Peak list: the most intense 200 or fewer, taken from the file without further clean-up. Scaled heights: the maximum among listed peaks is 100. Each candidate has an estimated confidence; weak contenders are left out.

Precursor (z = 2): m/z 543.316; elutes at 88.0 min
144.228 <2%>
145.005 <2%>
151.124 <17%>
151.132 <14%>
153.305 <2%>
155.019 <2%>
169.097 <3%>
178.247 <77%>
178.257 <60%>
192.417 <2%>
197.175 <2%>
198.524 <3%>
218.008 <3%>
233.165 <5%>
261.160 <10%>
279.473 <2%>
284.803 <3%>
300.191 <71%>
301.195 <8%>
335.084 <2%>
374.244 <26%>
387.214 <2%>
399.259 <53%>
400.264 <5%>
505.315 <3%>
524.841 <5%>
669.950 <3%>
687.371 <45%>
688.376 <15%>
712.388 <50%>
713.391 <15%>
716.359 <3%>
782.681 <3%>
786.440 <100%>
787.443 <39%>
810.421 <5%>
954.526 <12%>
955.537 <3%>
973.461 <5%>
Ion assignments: 300.191 y3 +PAL, 399.259 y4 +V, 712.388 y7 +PSE, 261.160 b2 +FL, 374.244 b3 +L, 687.371 b6 +PSE, 786.440 b7 +V, 954.526 b9 +PA, 233.165 a2, 169.097 int PA, 301.195 y3 isotope, 400.264 y4 isotope, 688.376 b6 isotope, 713.391 y7 isotope, 787.443 b7 isotope, 955.537 b9 isotope
Call: FLLPSEVPAL 99%
Modified residues: none
Formula: C53H84N10O14
Explained intensity: 68%
Bond coverage: 5 of 9
Protein: Rotatin (RTTN, Q86VV8)
Residues: 113-122
Taxon: Homo sapiens
Neutral mass: 1084.617 Da
Order taken from the database: F1-L2, P4-E6, P8-A9

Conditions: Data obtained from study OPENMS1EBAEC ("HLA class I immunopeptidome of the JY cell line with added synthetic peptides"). The origin of the sample is Homo sapiens. Sample details: strain: JY cell line. The experiment did not involve protease digestion of the sample. Fragmentation method: CID.